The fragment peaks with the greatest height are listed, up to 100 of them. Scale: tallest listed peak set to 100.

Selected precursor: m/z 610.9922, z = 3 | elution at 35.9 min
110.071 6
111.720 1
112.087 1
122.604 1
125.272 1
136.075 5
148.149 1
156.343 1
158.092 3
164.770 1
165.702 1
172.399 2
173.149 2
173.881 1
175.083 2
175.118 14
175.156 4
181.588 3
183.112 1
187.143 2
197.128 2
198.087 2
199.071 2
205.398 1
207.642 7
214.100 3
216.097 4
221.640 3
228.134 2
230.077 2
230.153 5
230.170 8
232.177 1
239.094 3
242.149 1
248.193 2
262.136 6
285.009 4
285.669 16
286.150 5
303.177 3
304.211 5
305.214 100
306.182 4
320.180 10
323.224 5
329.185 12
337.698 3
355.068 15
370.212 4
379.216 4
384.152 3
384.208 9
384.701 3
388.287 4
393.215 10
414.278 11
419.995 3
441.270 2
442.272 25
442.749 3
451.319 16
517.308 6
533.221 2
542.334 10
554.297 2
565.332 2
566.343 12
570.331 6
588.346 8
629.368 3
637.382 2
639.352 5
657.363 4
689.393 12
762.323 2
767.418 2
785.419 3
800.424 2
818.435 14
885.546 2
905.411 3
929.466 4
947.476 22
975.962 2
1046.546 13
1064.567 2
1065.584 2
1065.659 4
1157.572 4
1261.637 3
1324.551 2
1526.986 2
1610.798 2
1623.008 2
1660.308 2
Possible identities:
1. (tmtpro)-HQSQVEETATLQR [99%]
Formula: C70[13C]7H128N22[15N]2O27
Precursor mass error: -0.5 ppm
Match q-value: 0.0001
Protein: Cingulin-like protein 1 (Cgnl1, Q6AW69)
Measured neutral mass: 1829.955 Da
Marked peaks:
110.071  imm. H
112.087  imm. R-NH3
158.092  y1-NH3
175.118  y1
198.087  QS-H2O internal
216.097  QS internal
221.640  b1^2
228.134  QV internal
242.149  LQ internal
285.669  b2^2
286.150  y2-NH3
303.177  y2
305.214  intact tag
320.180  b3-H2O^2
329.185  b3^2
384.208  b4-H2O^2
384.701  b4-NH3^2
393.215  b4^2
414.278  a1
442.272  b1
442.749  b5^2
517.308  y4
542.334  a2
570.331  b2
588.346  y5
629.368  a3
639.352  b3-H2O
657.363  b3
689.393  y6
767.418  b4-H2O
785.419  b4
800.424  y7-H2O
818.435  y7
929.466  y8-H2O
947.476  y8
1046.546  y9
1157.572  y10-NH3
1261.637  y11

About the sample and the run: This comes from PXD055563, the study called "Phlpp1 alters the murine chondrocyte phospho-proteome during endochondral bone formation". The origin of the sample is Mus musculus. Experimental condition: material: chondrocytes; extract: total protein (unenriched); fraction: 12. enzyme=trypsin. Recorded on Orbitrap Fusion Lumos.